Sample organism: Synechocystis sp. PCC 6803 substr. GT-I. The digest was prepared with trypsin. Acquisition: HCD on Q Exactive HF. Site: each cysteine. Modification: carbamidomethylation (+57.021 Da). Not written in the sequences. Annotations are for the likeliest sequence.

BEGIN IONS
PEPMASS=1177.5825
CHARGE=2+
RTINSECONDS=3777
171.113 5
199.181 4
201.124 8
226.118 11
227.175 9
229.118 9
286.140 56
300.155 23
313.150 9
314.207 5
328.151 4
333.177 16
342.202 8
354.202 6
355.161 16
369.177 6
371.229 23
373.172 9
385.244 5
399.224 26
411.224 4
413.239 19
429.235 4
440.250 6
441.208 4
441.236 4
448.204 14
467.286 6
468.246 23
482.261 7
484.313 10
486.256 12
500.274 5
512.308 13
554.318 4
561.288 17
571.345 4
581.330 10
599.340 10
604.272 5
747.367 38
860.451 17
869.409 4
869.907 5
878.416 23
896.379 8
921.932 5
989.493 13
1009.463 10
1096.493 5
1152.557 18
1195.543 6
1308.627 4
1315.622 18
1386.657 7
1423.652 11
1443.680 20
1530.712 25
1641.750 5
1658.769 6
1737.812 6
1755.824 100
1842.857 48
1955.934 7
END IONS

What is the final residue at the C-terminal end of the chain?
Lysine, written K.

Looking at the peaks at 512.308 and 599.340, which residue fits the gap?
Gap: 87.032 | Match: serine (S) | Residue mass: 87.032

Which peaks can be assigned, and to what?
- y3, 333.177
- y4, 448.204
- y5, 561.288
- y6, 747.367
- y7, 860.451
- y8, 989.493
- y9, 1152.557
- y10, 1315.622
- y11, 1386.657
- y12, 1443.680
- y13, 1530.712
- y14, 1658.769
- y15, 1755.824
- y15(2+), 878.416
- y16, 1842.857
- y16(2+), 921.932
- y17, 1955.934
- b2, 171.113
- b3, 286.140
- b4, 399.224
- b5, 512.308
- b6, 599.340
- y14-NH3, 1641.750
- y15-H2O, 1737.812
- y15-H2O(2+), 869.409
- y15-NH3(2+), 869.907
- b6-H2O, 581.330
- a4, 371.229
- a5, 484.313
- a6, 571.345
- LL-CO internal, 199.181
- LS internal, 201.124
- PQ internal, 226.118
- LL internal, 227.175
- DL internal, 229.118
- ADL internal, 300.155
- SPQ internal, 313.150
- LLS internal, 314.207
- DLL internal, 342.202
- ADLL internal, 413.239
- DLLS internal, 429.235
- PQSGA internal, 441.208
- PQSGAY internal, 604.272

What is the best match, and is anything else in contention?
VADLLSPQSGAYYEIWLDGEK - secure, 99%

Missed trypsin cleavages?
No site was missed.

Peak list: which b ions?
b2, b3, b4, b5 and b6.